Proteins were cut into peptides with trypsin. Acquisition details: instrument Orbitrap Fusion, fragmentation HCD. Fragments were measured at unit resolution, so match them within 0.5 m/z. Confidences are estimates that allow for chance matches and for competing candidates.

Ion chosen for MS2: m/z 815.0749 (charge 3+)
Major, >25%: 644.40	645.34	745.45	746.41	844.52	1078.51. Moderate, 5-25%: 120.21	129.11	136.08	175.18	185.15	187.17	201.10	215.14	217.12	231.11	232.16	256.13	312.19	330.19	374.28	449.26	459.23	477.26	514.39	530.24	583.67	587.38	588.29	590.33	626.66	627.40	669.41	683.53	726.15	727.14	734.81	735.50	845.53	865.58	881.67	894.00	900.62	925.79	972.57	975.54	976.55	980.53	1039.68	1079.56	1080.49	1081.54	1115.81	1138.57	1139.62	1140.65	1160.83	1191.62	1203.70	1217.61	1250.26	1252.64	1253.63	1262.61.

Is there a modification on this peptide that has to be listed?
Modifications to report: none.

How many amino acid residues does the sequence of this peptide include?
A total of 23 residues.

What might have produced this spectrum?
ITDFIKFDTGNLCMVTGGANLGR, 0.99

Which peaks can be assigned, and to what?
175.18 y1; 232.16 y2; 530.24 y5; 587.38 y6; 644.40 y7; 745.45 y8; 844.52 y9; 975.54 y10; 1078.51 y11; 1191.62 y12; 215.14 b2; 330.19 b3; 477.26 b4; 590.33 b5; 865.58 b7; 980.53 b8; 1138.57 b10; 1252.64 b11; 626.66 b11(2+); 683.53 b12(2+); 734.81 b13(2+); 900.62 b16(2+); 312.19 b3-H2O; 187.17 a2; 449.26 a4; 120.21 F immonium; 588.29 y6 isotope; 645.34 y7 isotope; 746.41 y8 isotope; 845.53 y9 isotope; 976.55 y10 isotope; 1079.56 y11 isotope; 1253.63 b11 isotope

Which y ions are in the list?
y1, y2, y5, y6, y7, y8, y9, y10, y11 and y12.

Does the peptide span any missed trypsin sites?
The count is 1, after K6.